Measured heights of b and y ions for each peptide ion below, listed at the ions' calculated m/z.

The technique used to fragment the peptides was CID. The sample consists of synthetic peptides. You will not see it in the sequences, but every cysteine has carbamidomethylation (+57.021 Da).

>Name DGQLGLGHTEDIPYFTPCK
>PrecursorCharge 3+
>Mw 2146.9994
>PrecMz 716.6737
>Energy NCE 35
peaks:
253.126=0.004 = y4^2;
301.114=0.039 = b3;
307.143=0.012 = y2;
404.196=0.135 = y3;
408.191=0.026 = y6^2;
414.198=0.051 = b4;
440.220=0.010 = b9^2;
456.718=1.000 = y7^2;
471.220=0.026 = b5;
504.741=0.045 = b10^2;
505.244=0.118 = y4;
513.260=0.092 = y8^2;
562.254=0.292 = b11^2;
584.304=0.066 = b6;
618.796=0.517 = b12^2;
635.295=0.035 = y10^2;
641.325=0.140 = b7;
652.312=0.269 = y5;
667.323=0.168 = b13^2;
685.818=0.032 = y11^2;
748.854=0.061 = b14^2;
754.348=0.023 = y12^2;
778.384=0.019 = b8;
782.859=0.096 = y13^2;
815.376=0.184 = y6;
822.389=0.211 = b15^2;
839.401=0.052 = y14^2;
867.911=0.416 = y15^2;
872.912=0.233 = b16^2;
879.432=0.112 = b9;
912.428=0.933 = y7;
921.439=0.022 = b17^2;
924.453=0.307 = y16^2;
988.483=0.117 = y17^2;
1001.454=0.041 = b18^2;
1008.474=0.042 = b10;
1025.512=0.040 = y8;
1123.501=0.117 = b11;
1140.539=0.016 = y9;
1236.585=0.552 = b12;
1269.582=0.001 = y10;
1333.638=0.003 = b13
//

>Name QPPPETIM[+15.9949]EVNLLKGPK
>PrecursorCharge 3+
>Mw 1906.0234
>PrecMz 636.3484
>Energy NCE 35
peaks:
215.145=0.001 = y4^2;
226.119=0.001 = b2;
244.166=0.002 = y2;
301.187=0.013 = y3;
323.171=0.001 = b3;
328.229=0.002 = y6^2;
385.250=0.005 = y7^2;
420.224=0.001 = b4;
429.282=0.006 = y4;
434.784=0.011 = y8^2;
499.306=0.008 = y9^2;
542.366=0.011 = y5;
549.267=0.006 = b5;
572.823=0.030 = y10^2;
650.314=0.001 = b6;
655.450=0.004 = y6;
679.889=0.034 = y12^2;
744.411=0.023 = y13^2;
763.398=0.002 = b7;
769.493=0.017 = y7;
792.937=0.220 = y14^2;
841.463=1.000 = y15^2;
868.561=0.006 = y8;
880.966=0.009 = b16^2;
889.990=0.007 = y16^2;
997.604=0.004 = y9;
1039.476=0.001 = b9;
1144.639=0.004 = y10;
1478.756=0.001 = b13
//

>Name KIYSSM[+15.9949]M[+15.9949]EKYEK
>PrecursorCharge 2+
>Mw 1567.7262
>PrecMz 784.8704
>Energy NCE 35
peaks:
242.186=0.014 = b2;
276.155=0.032 = y2;
405.250=0.044 = b3;
422.199=0.016 = y6^2;
439.219=0.130 = y3;
492.282=0.031 = b4;
495.717=0.004 = y7^2;
539.233=0.008 = y8^2;
565.765=0.010 = b9^2;
567.314=0.089 = y4;
579.314=0.018 = b5;
582.749=0.027 = y9^2;
647.296=0.038 = b10^2;
664.281=0.281 = y10^2;
696.356=0.036 = y5;
711.818=0.324 = b11^2;
720.823=1.000 = y11^2;
726.349=0.031 = b6;
843.392=0.028 = y6;
873.384=0.010 = b7;
990.427=0.028 = y7;
1002.427=0.090 = b8;
1077.459=0.072 = y8;
1130.522=0.096 = b9;
1164.491=0.113 = y9;
1293.585=0.022 = b10;
1327.554=0.109 = y10;
1422.628=0.032 = b11;
1440.639=0.022 = y11
//

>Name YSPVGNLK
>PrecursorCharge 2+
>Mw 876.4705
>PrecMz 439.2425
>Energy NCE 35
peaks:
147.113=0.002 = y1;
216.134=0.002 = y4^2;
251.103=0.340 = b2;
260.197=0.002 = y2;
314.195=1.000 = y6^2;
348.155=0.002 = b3;
357.711=0.012 = y7^2;
374.240=0.002 = y3;
431.261=0.056 = y4;
447.224=0.008 = b4;
504.245=0.002 = b5;
530.330=0.021 = y5;
618.288=0.001 = b6;
627.382=0.687 = y6;
714.414=0.019 = y7;
731.372=0.002 = b7
//

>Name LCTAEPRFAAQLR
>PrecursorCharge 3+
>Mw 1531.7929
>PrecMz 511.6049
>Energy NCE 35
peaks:
175.119=0.005 = y1;
244.153=0.002 = y4^2;
274.122=0.172 = b2;
279.672=0.001 = y5^2;
288.203=0.002 = y2;
353.206=0.001 = y6^2;
375.170=0.027 = b3;
414.705=0.434 = b7^2;
416.262=0.007 = y3;
431.256=0.003 = y7^2;
446.207=0.012 = b4;
479.783=0.386 = y8^2;
487.299=0.010 = y4;
488.239=0.007 = b8^2;
523.758=0.003 = b9^2;
544.304=0.066 = y9^2;
558.336=0.055 = y5;
559.277=0.007 = b10^2;
575.249=0.054 = b5;
579.823=0.155 = y10^2;
623.306=0.006 = b11^2;
630.346=1.000 = y11^2;
679.848=0.005 = b12^2;
705.404=0.004 = y6;
710.362=0.277 = y12^2;
828.403=0.001 = b7;
861.505=0.001 = y7;
958.558=0.001 = y8;
1158.638=0.001 = y10
//